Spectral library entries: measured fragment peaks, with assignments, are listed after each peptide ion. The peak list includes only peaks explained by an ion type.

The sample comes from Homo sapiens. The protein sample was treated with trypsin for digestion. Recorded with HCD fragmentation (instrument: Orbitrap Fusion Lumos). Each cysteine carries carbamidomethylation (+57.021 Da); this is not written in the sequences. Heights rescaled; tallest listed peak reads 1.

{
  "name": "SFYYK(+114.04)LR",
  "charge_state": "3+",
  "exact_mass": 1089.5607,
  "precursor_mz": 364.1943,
  "peak_list": [[120.080, 0.33, "Imm-F"], [136.075, 1.00, "Imm-Y"], [136.093, 0.02, "y2-NH3++"], [158.092, 0.01, "y1-NH3"], [175.119, 0.18, "y1"], [207.112, 0.88, "a2"], [235.108, 0.08, "b2"], [271.174, 0.02, "y2-NH3"], [288.203, 0.22, "y2"], [347.207, 0.02, "y4++"], [356.230, 0.02, "int K(+114.04)L"], [513.319, 0.03, "y3-NH3"], [530.343, 0.28, "y3"], [693.407, 0.25, "y4"], [856.476, 0.02, "y5"]]
}
Match probability: 99%